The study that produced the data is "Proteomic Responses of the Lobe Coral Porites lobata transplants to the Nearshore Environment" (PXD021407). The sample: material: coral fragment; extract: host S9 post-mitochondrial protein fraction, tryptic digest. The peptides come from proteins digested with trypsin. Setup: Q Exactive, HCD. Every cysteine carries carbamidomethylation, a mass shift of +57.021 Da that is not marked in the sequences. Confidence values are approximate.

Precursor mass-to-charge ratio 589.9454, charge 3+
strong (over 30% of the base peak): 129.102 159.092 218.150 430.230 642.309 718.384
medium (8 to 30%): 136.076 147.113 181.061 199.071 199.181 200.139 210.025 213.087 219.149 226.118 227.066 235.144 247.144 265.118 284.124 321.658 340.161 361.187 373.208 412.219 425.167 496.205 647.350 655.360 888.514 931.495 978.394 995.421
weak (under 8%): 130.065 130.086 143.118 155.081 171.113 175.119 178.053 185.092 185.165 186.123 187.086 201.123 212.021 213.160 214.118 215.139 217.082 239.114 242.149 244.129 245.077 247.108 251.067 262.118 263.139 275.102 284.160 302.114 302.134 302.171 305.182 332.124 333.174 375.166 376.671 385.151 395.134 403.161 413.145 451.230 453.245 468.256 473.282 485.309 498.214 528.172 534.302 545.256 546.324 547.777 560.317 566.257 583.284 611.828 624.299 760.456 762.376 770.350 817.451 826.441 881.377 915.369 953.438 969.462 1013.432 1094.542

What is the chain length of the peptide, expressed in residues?
It contains 15 residues.

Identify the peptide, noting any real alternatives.
EDWDKPQNIPDPDAK, very high, 99%

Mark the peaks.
[(430.230, "y4"), (642.309, "y6"), (218.150, "y2"), (159.092, "W immonium"), (129.102, "y1-H2O"), (213.087, "internal PD"), (995.421, "b8-H2O"), (226.118, "internal PQ"), (227.066, "b2-H2O"), (284.124, "internal PDA"), (147.113, "y1"), (321.658, "y6 2+"), (425.167, "internal PDPD"), (200.139, "y2-H2O"), (496.205, "internal PDPDA"), (340.161, "internal PQN"), (412.219, "y4-H2O"), (1094.542, "y10"), (881.377, "b7-H2O"), (413.145, "b3-H2O"), (403.161, "a3"), (201.123, "y2-NH3"), (302.114, "internal DW"), (217.082, "a2"), (468.256, "internal KPQN"), (245.077, "b2"), (528.172, "b4-H2O"), (453.245, "internal PQNI"), (545.256, "y5"), (130.086, "y1-NH3"), (185.092, "internal PD-CO"), (1013.432, "b8"), (244.129, "internal DK"), (547.777, "y10 2+"), (762.376, "y13 2+"), (333.174, "y3"), (624.299, "y6-H2O"), (611.828, "y11 2+"), (498.214, "b8-H2O 2+")]

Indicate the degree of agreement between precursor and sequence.
The calculated m/z equals 589.9443; accordingly, the error equals +1.8 ppm.